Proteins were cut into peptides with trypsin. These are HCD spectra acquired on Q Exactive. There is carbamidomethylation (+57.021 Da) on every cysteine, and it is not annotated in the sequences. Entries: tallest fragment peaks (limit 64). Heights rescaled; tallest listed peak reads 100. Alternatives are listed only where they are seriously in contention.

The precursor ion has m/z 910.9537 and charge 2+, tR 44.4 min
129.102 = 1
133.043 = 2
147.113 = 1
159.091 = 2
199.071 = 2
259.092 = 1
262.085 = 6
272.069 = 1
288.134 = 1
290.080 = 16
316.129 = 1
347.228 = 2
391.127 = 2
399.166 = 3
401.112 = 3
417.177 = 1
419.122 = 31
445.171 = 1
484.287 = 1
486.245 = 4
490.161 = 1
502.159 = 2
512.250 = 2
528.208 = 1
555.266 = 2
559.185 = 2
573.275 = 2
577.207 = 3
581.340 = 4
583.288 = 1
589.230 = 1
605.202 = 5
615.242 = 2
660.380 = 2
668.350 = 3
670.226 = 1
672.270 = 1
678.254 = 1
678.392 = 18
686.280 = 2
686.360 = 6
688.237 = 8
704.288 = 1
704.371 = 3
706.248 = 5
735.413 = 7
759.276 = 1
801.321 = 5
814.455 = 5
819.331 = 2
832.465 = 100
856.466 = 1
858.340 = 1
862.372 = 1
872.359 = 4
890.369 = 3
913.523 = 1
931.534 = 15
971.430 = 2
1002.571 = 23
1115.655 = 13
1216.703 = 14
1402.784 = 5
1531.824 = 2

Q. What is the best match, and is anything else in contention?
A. {"CEEWTIAVPGPPHSLK": 0.99}

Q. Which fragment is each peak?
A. 129.10 is y1-18, 133.04 is a1, 147.11 is y1, 159.09 is immonium W, 259.09 is int. EE, 262.09 is a2, 272.07 is b2-18, 288.13 is int. WT, 290.08 is b2, 316.13 is int. EW, 347.23 is y3, 391.13 is a3, 399.17 is int. EWT-18, 401.11 is b3-18, 417.18 is int. EWT, 419.12 is b3, 445.17 is int. EEW, 484.29 is y4, 486.25 is int. PGPPH, 573.28 is int. PGPPHS, 577.21 is a4, 581.34 is y5, 605.20 is b4, 660.38 is y6-18, 678.25 is a5, 678.39 is y6, 688.24 is b5-18, 706.25 is b5, 735.41 is y7, 801.32 is b6-18, 814.46 is y8-18, 819.33 is b6, 832.47 is y8, 862.37 is a7, 872.36 is b7-18, 890.37 is b7, 913.52 is y9-18, 931.53 is y9, 971.43 is b8-18, 1002.57 is y10, 1115.66 is y11, 1216.70 is y12, 1402.78 is y13, 1531.82 is y14

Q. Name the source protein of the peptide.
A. Myomesin-1 (MYOM1, P52179), residues 1031 to 1046.

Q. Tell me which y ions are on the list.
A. y1, y3, y4, y5, y6, y7, y8, y9, y10, y11, y12, y13 and y14.